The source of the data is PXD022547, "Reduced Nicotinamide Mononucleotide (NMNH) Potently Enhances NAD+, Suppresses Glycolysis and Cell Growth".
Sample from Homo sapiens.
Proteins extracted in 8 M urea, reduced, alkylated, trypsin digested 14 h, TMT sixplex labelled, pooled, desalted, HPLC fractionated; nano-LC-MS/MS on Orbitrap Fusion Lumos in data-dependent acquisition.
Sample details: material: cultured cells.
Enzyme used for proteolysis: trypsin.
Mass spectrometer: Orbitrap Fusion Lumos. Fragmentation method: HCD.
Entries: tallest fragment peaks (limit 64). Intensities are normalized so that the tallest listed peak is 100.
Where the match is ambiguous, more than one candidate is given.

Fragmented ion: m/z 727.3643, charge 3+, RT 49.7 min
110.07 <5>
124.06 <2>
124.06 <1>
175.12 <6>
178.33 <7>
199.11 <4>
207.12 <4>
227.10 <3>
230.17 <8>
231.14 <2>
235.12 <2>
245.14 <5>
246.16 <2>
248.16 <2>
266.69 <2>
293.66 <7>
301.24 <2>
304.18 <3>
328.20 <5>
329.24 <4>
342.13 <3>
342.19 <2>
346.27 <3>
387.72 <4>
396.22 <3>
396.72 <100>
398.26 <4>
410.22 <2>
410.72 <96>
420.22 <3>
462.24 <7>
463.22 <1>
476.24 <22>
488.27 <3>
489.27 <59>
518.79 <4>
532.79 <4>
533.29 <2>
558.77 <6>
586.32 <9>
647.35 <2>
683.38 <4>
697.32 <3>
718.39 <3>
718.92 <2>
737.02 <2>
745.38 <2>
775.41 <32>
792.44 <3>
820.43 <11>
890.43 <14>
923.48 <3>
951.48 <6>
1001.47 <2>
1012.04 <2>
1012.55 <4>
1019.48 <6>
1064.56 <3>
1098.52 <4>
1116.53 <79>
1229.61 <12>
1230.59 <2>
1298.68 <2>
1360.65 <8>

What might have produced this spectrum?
{"(+229.16)-VC(+57.02)PPHMLPEDGANLSSAR": "99%"}

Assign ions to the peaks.
  110.07 imm. H
  175.12 y1
  199.11 internal-PE-CO
  207.12 internal-PH-CO
  227.10 internal-PE
  230.17 whole tag
  235.12 internal-PH
  246.16 y2
  301.24 a1
  329.24 b1
  342.13 internal-PED
  410.72 b5++
  420.22 y4
  476.24 b6++
  489.27 b2
  532.79 b7++
  558.77 y11++
  586.32 b3
  647.35 y6
  683.38 b4
  718.39 y7
  775.41 y8
  792.44 a5
  820.43 b5
  890.43 y9
  923.48 a6
  951.48 b6
  1001.47 y10-H2O
  1019.48 y10
  1064.56 b7
  1098.52 y11-H2O
  1116.53 y11
  1229.61 y12
  1360.65 y13

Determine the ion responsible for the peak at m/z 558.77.
m/z 558.77 is due to y11++, that is, the last 11 residues (PEDGANLSSAR), charge 2+.

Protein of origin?
Mitochondrial fission factor (MFF, Q9GZY8), residues 208 to 225.